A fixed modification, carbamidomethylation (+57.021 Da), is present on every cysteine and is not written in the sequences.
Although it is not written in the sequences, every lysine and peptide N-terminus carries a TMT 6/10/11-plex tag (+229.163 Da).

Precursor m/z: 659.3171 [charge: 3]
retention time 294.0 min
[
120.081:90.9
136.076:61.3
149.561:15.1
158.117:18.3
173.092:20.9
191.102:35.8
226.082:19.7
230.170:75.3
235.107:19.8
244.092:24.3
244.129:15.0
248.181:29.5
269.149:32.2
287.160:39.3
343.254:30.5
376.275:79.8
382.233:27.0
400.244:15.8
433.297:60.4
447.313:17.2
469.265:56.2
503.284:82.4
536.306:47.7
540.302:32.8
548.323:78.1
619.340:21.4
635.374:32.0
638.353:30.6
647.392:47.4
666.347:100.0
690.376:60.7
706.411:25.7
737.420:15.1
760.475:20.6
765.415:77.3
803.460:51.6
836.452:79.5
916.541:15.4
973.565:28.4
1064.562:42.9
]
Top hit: LCYVALDFENEMATA
P(correct): 0.99
Modified residues: only the fixed ones
Mass error: +1.3 ppm
Matched intensity: 45%
Cleavages seen: 7 of 14
Measured neutral mass: 1974.929 Da
Peaks accounted for: 666.347 b_3, 120.081 immonium F, 503.284 b_2, 836.452 b_5, 765.415 b_4, 230.170 cleaved tag, 136.076 immonium Y, 1064.562 b_7, 191.102 y_2, 638.353 a_3, 343.254 b_1, 173.092 y_2-H2O, 737.420 a_4, 244.129 y_3-H2O

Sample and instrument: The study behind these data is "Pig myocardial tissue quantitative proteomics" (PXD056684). The sample analysed here came from Sus scrofa domesticus. The sample: strain: Large White; material: myocardial tissue. Proteolysis: trypsin. Fragment spectra were generated by HCD and measured on Orbitrap Fusion.